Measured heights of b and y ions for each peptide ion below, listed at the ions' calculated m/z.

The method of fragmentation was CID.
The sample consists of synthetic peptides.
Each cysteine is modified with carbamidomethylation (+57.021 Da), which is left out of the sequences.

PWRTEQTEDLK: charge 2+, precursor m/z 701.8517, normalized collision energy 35
260.197 [22] <y2> / 284.139 [7] <b2> / 367.190 [1] <y6^2+> / 375.224 [7] <y3> / 399.698 [1] <b6^2+> / 431.711 [1] <y7^2+>
440.240 [7] <b3> / 450.222 [1] <b7^2+> / 504.266 [3] <y4> / 514.743 [4] <b8^2+> / 541.288 [2] <b4> / 560.286 [1] <y9^2+>
572.257 [36] <b9^2+> / 605.314 [6] <y5> / 628.799 [4] <b10^2+> / 653.325 [5] <y10^2+> / 670.331 [11] <b5> / 733.373 [3] <y6>
798.389 [8] <b6> / 899.437 [3] <b7> / 963.463 [5] <y8> / 1028.480 [15] <b8> / 1119.564 [2] <y9> / 1143.506 [100] <b9>
1256.591 [22] <b10>

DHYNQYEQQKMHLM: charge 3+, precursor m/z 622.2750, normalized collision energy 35
253.093 [23] <b2> / 263.142 [12] <y2> / 330.172 [2] <y5^2+> / 394.201 [2] <y6^2+> / 400.201 [5] <y3> / 416.156 [10] <b3>
458.231 [8] <y7^2+> / 475.686 [4] <b7^2+> / 522.752 [4] <y8^2+> / 530.199 [7] <b4> / 531.242 [9] <y4> / 539.715 [5] <b8^2+>
603.744 [5] <b9^2+> / 604.284 [16] <y9^2+> / 658.258 [15] <b5> / 659.337 [18] <y5> / 667.792 [1] <b10^2+> / 668.313 [6] <y10^2+>
725.334 [34] <y11^2+> / 733.312 [17] <b11^2+> / 787.395 [17] <y6> / 801.841 [99] <b12^2+> / 806.866 [100] <y12^2+> / 821.321 [11] <b6>
858.383 [14] <b13^2+> / 915.454 [6] <y7> / 950.364 [9] <b7> / 1044.496 [3] <y8> / 1078.422 [4] <b8> / 1206.481 [3] <b9>
1207.560 [3] <y9>

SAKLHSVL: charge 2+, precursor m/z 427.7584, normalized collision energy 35
132.102 [3] <y1> / 159.076 [27] <b2> / 231.170 [9] <y2> / 269.161 [4] <b5^2+> / 287.171 [2] <b3> / 312.677 [22] <b6^2+>
318.202 [9] <y3> / 348.724 [35] <y6^2+> / 362.211 [100] <b7^2+> / 384.242 [6] <y7^2+> / 400.255 [8] <b4> / 455.261 [7] <y4>
537.314 [27] <b5> / 568.345 [7] <y5> / 624.346 [18] <b6> / 696.440 [15] <y6> / 723.415 [10] <b7>

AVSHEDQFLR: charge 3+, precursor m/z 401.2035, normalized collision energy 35
171.113 [9] <b2> / 175.119 [1] <y1> / 288.203 [5] <y2> / 320.140 [1] <b6^2+> / 384.170 [6] <b7^2+> / 395.204 [5] <b4>
435.271 [10] <y3> / 457.704 [2] <b8^2+> / 516.249 [100] <y8^2+> / 563.330 [1] <y4> / 565.783 [5] <y9^2+> / 767.332 [1] <b7>

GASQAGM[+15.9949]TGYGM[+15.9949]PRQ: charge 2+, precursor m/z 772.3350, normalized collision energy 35
344.156 [3] <b4> / 400.230 [100] <y3> / 415.194 [8] <b5> / 472.215 [4] <b6> / 536.731 [3] <y9^2+> / 547.266 [21] <y4>
565.242 [2] <y10^2+> / 600.760 [10] <y11^2+> / 604.287 [68] <y5> / 619.250 [8] <b7> / 664.790 [15] <y12^2+> / 699.300 [55] <b14^2+>
708.306 [45] <y13^2+> / 720.298 [14] <b8> / 743.824 [7] <y14^2+> / 777.320 [3] <b9> / 824.372 [49] <y7> / 925.420 [40] <y8>
940.383 [17] <b10> / 997.404 [4] <b11> / 1072.455 [14] <y9> / 1129.476 [58] <y10> / 1144.440 [63] <b12> / 1200.514 [31] <y11>
1397.594 [2] <b14>

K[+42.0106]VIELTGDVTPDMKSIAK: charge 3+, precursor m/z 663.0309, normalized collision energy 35
270.181 [10] <b2> / 331.234 [1] <y3> / 383.265 [6] <b3> / 418.266 [2] <y4> / 445.244 [9] <y8^2+> / 495.768 [3] <y9^2+>
499.282 [1] <b9^2+> / 512.308 [4] <b4> / 545.302 [5] <y10^2+> / 546.361 [2] <y5> / 549.806 [7] <b10^2+> / 598.332 [3] <b11^2+>
602.816 [2] <y11^2+> / 625.392 [6] <b5> / 631.326 [6] <y12^2+> / 677.401 [2] <y6> / 681.850 [9] <y13^2+> / 721.366 [1] <b13^2+>
726.440 [3] <b6> / 738.392 [14] <y14^2+> / 783.461 [1] <b7> / 785.413 [2] <b14^2+> / 792.428 [2] <y7> / 802.914 [30] <y15^2+>
828.929 [2] <b15^2+> / 859.456 [100] <y16^2+> / 885.471 [1] <b16^2+> / 889.481 [14] <y8> / 898.488 [7] <b8> / 908.990 [8] <y17^2+>
920.990 [2] <b17^2+> / 990.529 [5] <y9> / 997.556 [2] <b9> / 1089.597 [2] <y10> / 1098.604 [2] <b10>

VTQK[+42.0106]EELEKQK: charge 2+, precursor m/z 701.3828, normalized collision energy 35
201.123 [2] <b2> / 275.171 [15] <y2> / 314.669 [4] <b5^2+> / 323.200 [4] <y5^2+> / 329.182 [9] <b3> / 387.721 [9] <y6^2+>
403.266 [46] <y3> / 435.732 [2] <b7^2+> / 452.243 [2] <y7^2+> / 499.287 [31] <b4> / 500.253 [4] <b8^2+> / 532.309 [40] <y4>
537.295 [22] <y8^2+> / 564.301 [4] <b9^2+> / 601.325 [61] <y9^2+> / 628.330 [35] <b5> / 645.393 [34] <y5> / 651.849 [100] <y10^2+>
757.373 [23] <b6> / 774.436 [41] <y6> / 870.457 [18] <b7> / 903.478 [57] <y7> / 999.499 [47] <b8> / 1073.584 [66] <y8>
1127.594 [10] <b9> / 1201.642 [9] <y9> / 1255.653 [45] <b10>

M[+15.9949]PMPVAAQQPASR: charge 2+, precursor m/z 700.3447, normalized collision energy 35
245.095 [12] <b2> / 262.151 [2] <y2> / 376.136 [25] <b3> / 430.241 [21] <y4> / 464.254 [2] <y9^2+> / 473.189 [1] <b4>
512.780 [11] <y10^2+> / 558.299 [11] <y5> / 572.257 [11] <b5> / 578.301 [46] <y11^2+> / 626.827 [3] <y12^2+> / 643.294 [9] <b6>
686.358 [9] <y6> / 714.331 [2] <b7> / 757.395 [15] <y7> / 828.432 [27] <y8> / 842.390 [3] <b8> / 927.501 [5] <y9>
970.448 [7] <b9> / 1024.553 [100] <y10> / 1138.538 [1] <b11> / 1155.594 [7] <y11> / 1252.647 [2] <y12>

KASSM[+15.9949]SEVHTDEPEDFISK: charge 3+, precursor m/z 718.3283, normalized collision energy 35
234.145 [13] <y2> / 287.171 [4] <b3> / 347.229 [5] <y3> / 374.203 [2] <b4> / 418.213 [4] <y7^2+> / 482.735 [4] <y8^2+>
487.224 [25] <b9^2+> / 494.297 [49] <y4> / 537.748 [14] <b10^2+> / 595.261 [42] <b11^2+> / 609.324 [10] <y5> / 659.302 [22] <y11^2+>
659.783 [71] <b12^2+> / 708.309 [5] <b13^2+> / 708.836 [59] <y12^2+> / 737.313 [47] <b7> / 738.367 [6] <y6> / 772.830 [17] <b14^2+>
773.357 [6] <y13^2+> / 816.873 [7] <y14^2+> / 830.344 [64] <b15^2+> / 835.420 [67] <y7> / 836.382 [54] <b8> / 890.391 [7] <y15^2+>
903.878 [14] <b16^2+> / 933.907 [6] <y16^2+> / 960.420 [33] <b17^2+> / 964.462 [31] <y8> / 973.441 [12] <b9> / 977.423 [59] <y17^2+>
1003.936 [55] <b18^2+> / 1012.941 [100] <y18^2+> / 1079.489 [33] <y9> / 1180.537 [57] <y10> / 1189.515 [4] <b11> / 1317.596 [6] <y11>
1318.558 [6] <b12> / 1416.664 [2] <y12>

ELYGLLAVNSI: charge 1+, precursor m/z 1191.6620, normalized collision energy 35
503.282 [2] <y5> / 576.303 [5] <b5> / 616.366 [6] <y6> / 689.387 [21] <b6> / 729.451 [2] <y7> / 760.424 [48] <b7>
786.472 [7] <y8> / 859.492 [100] <b8> / 949.535 [12] <y9> / 973.535 [27] <b9> / 1060.567 [68] <b10>

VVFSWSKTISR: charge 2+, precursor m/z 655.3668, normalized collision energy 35
199.144 [6] <b2> / 262.151 [3] <y2> / 346.213 [4] <b3> / 375.235 [4] <y3> / 433.245 [2] <b4> / 439.248 [9] <y7^2+>
476.283 [18] <y4> / 482.764 [15] <y8^2+> / 556.298 [100] <y9^2+> / 604.378 [12] <y5> / 605.833 [13] <y10^2+> / 619.324 [3] <b5>
691.410 [30] <y6> / 706.356 [2] <b6> / 834.451 [2] <b7> / 877.489 [23] <y7> / 935.499 [3] <b8> / 964.521 [26] <y8>
1048.583 [2] <b9> / 1111.589 [27] <y9> / 1135.615 [2] <b10>

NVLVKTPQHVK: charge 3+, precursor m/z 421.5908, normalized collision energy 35
214.119 [8] <b2> / 327.203 [2] <b3> / 383.240 [1] <y3> / 468.785 [11] <y8^2+> / 525.327 [100] <y9^2+>

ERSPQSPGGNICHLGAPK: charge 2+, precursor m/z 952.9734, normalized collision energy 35
286.151 [1] <b2> / 372.224 [10] <y4> / 373.183 [5] <b3> / 485.308 [8] <y5> / 598.294 [6] <b5> / 610.814 [1] <y12^2+>
622.367 [6] <y6> / 642.294 [2] <b12^2+> / 685.326 [13] <b6> / 710.823 [7] <b13^2+> / 718.359 [2] <y14^2+> / 766.886 [4] <y15^2+>
767.365 [18] <b14^2+> / 782.398 [6] <y7> / 795.876 [31] <b15^2+> / 810.402 [1] <y16^2+> / 831.394 [100] <b16^2+> / 839.401 [2] <b8>
879.921 [17] <b17^2+> / 888.452 [36] <y17^2+> / 895.482 [3] <y8> / 896.422 [3] <b9> / 1009.525 [2] <y9> / 1010.465 [4] <b10>
1066.546 [2] <y10> / 1123.568 [10] <y11> / 1220.620 [14] <y12> / 1283.580 [10] <b12> / 1307.652 [6] <y13> / 1420.639 [10] <b13>
1532.764 [5] <y15> / 1533.723 [15] <b14> / 1590.744 [4] <b15> / 1619.796 [3] <y16> / 1661.781 [10] <b16>

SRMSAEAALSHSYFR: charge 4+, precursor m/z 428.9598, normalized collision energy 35
175.119 [1] <y1> / 243.129 [1] <y3^2+> / 244.140 [7] <b2> / 266.129 [1] <y6^3+> / 267.129 [9] <b5^2+> / 286.645 [2] <y4^2+>
303.824 [2] <y7^3+> / 322.187 [7] <y2> / 327.503 [11] <y8^3+> / 331.650 [32] <b6^2+> / 351.182 [40] <y9^3+> / 355.174 [4] <y5^2+>
367.169 [35] <b7^2+> / 375.181 [4] <b3> / 381.185 [1] <b11^3+> / 394.196 [16] <y10^3+> / 398.690 [26] <y6^2+> / 402.687 [23] <b8^2+>
410.196 [12] <b12^3+> / 417.875 [6] <y11^3+> / 446.886 [1] <y12^3+> / 455.233 [41] <y7^2+> / 459.229 [10] <b9^2+> / 462.213 [5] <b4>
464.551 [1] <b13^3+> / 485.251 [3] <y3> / 490.751 [53] <y8^2+> / 502.745 [2] <b10^2+> / 513.573 [2] <b14^3+> / 526.270 [100] <y9^2+>
533.250 [18] <b5> / 542.600 [2] <y14^3+> / 590.791 [32] <y10^2+> / 614.791 [4] <b12^2+> / 626.309 [3] <y11^2+> / 662.293 [12] <b6>
669.826 [1] <y12^2+> / 733.330 [4] <b7> / 804.367 [2] <b8>